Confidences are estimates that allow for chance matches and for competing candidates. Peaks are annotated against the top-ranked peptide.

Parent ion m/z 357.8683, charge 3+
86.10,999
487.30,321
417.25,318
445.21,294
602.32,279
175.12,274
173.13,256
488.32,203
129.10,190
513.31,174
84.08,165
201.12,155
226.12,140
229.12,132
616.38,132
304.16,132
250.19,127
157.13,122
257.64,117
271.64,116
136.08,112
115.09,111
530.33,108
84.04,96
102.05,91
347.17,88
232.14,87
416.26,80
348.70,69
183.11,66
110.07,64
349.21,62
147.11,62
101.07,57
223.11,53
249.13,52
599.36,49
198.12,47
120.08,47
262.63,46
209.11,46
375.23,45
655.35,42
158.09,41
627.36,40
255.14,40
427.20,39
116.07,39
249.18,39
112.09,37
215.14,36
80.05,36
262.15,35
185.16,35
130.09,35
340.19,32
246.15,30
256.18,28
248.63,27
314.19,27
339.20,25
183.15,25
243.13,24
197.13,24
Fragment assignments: 86.10 (immonium L/I), 417.25 (y3), 445.21 (b4), 175.12 (y1), 304.16 (y2), 271.64 (b5^2+), 530.33 (y4), 84.04 (immonium E-H2O), 102.05 (immonium E), 348.70 (y6-H2O^2+), 223.11 (b4^2+), 262.63 (b5-H2O^2+), 655.35 (b6), 158.09 (y1-NH3), 427.20 (b4-H2O), 112.09 (immonium R-NH3)
What it could be:
- SRNSPLLER [very high]
Modified residues: none
Elemental formula: C44H78N16O15
Precursor error: -0.2 ppm
Share of listed intensity explained: 40%
Cleavages seen: 5 of 8
Protein's organism: Homo sapiens
Precursor neutral mass: 1070.583 Da
Order not fixed by the main ion series: S1-S4

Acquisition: Organisms in this study: Homo sapiens and Mus musculus. The digestion used trypsin. The instrument used was Q Exactive.